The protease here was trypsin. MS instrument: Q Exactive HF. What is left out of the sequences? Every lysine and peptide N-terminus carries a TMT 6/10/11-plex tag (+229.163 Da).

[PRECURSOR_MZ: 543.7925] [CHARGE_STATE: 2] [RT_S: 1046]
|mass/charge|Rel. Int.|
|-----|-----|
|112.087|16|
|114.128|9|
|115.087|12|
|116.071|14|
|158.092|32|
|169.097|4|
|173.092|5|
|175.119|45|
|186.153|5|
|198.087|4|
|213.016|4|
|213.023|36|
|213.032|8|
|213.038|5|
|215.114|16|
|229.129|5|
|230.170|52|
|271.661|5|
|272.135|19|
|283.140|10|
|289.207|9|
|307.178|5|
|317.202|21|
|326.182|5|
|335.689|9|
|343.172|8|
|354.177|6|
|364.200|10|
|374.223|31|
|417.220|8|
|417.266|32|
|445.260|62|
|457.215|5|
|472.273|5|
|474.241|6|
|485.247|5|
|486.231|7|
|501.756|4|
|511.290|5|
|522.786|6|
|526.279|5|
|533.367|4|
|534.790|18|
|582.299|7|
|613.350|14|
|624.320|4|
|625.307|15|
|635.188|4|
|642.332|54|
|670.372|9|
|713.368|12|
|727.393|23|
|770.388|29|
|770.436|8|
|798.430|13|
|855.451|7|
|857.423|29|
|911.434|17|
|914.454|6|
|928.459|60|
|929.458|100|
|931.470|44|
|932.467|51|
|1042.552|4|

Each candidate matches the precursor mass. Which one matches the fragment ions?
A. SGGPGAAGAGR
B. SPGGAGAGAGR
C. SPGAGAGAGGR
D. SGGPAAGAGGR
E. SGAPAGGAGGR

Final answer: E, SGAPAGGAGGR.

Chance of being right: 99%
Labelled peaks: 445.26 b3+ | 642.33 y8+ | 230.17 intact tag | 175.12 y1+ | 417.27 a3+ | 158.09 y1-NH3+ | 374.22 b2+ | 770.39 y10+ | 727.39 b7+ | 317.20 b1+ | 272.14 y3-NH3+ | 534.79 prec-H2O++ | 112.09 imm R-NH3 | 215.11 y2-NH3+ | 625.31 y8-NH3+ | 613.35 b5+ | 798.43 b8+ | 713.37 y9+ | 283.14 PAGG internal | 289.21 a1+ | 670.37 b6+ | 343.17 y4-NH3+ | 417.22 y5+ | 770.44 a8+ | 855.45 b9+ | 354.18 PAGGA internal | 474.24 y6+ | 457.22 y6-NH3+ | 169.10 AP internal